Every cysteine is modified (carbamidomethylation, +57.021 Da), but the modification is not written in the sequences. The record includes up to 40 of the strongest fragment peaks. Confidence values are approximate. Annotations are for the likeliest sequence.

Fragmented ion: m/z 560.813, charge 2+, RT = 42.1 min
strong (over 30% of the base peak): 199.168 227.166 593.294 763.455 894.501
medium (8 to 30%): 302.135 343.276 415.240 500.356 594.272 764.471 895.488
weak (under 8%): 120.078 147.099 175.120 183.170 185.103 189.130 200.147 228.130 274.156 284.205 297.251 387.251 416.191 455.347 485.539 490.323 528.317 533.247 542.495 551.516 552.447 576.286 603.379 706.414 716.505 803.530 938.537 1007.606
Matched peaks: 175.120 is y1 | 415.240 is b4 | 528.317 is b5 | 576.286 is y5-NH3 | 593.294 is y5
What it could be:
1. LIMGIPTYGR (very likely, 85%)
Modified residues: none
Elemental formula: C51H85N13O13S
Bonds covered: 3 of 9

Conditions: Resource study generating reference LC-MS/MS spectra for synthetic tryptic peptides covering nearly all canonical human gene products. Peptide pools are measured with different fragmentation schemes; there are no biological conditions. Experimental condition: run type: standard. Peptides were fragmented with HCD. Source: synthetic peptides.